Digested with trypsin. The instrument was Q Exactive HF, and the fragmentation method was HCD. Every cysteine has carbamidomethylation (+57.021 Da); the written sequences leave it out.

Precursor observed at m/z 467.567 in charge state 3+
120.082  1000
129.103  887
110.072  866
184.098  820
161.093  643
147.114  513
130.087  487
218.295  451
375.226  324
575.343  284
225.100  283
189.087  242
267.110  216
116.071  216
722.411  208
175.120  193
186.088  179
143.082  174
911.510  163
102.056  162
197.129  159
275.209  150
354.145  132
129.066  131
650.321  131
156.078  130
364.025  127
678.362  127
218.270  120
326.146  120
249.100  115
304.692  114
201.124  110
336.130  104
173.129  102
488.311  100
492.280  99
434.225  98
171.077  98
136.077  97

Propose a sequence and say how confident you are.
TSEHSHFSLK[Succinyl]K
ID confidence: very likely
Not ruled out: none close

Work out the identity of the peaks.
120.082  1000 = imm F
129.103  887 = y1-H2O
110.072  866 = imm H
184.098  820 = unassigned
161.093  643 = a2
147.114  513 = y1
130.087  487 = y1-NH3
218.295  451 = unassigned
375.226  324 = y2
575.343  284 = y4
225.100  283 = int HS
189.087  242 = b2
267.110  216 = int EH
116.071  216 = unassigned
722.411  208 = y5
175.120  193 = unassigned
186.088  179 = unassigned
143.082  174 = unassigned
911.510  163 = unassigned
102.056  162 = imm E
197.129  159 = unassigned
275.209  150 = unassigned
354.145  132 = int SEH
129.066  131 = unassigned
650.321  131 = y10^2+
156.078  130 = unassigned
364.025  127 = unassigned
678.362  127 = unassigned
218.270  120 = unassigned
326.146  120 = unassigned
249.100  115 = int EH-H2O
304.692  114 = unassigned
201.124  110 = int SL
336.130  104 = int SEH-H2O
173.129  102 = int SL-CO
488.311  100 = y3
492.280  99 = unassigned
434.225  98 = unassigned
171.077  98 = b2-H2O
136.077  97 = unassigned